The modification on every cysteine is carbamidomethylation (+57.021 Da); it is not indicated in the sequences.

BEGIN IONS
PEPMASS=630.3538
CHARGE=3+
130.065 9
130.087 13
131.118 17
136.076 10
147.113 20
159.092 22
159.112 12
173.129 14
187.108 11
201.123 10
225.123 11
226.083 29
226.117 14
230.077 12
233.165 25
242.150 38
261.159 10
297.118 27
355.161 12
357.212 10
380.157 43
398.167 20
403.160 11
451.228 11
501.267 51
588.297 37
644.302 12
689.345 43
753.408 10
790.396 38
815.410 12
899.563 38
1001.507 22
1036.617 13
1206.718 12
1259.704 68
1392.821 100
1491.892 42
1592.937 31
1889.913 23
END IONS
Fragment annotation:
y1 +K: 147.113
y8: 899.563
y9 +H: 1036.617
y11 +GI: 1206.718
y13 +SV: 1392.821
y14 +V: 1491.892
y15 +T: 1592.937
b3 +AN[-17.0265]G: 226.083
b4 +A: 297.118
b5 +T: 398.167
y1-NH3: 130.087
b5-H2O: 380.157
int(VS-CO): 159.112
int(TV-CO): 173.129
int(VS): 187.108
int(TV): 201.123
int(KVE): 357.212
Suggested sequence: AN[-17.0265]GATVSVGIHPSKVEIVK (toss-up)

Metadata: Species: Nematostella vectensis. The peptides come from proteins digested with trypsin. Mass spectrometer used: Q Exactive. The software merged each recognised isotope cluster into one peak at charge 1.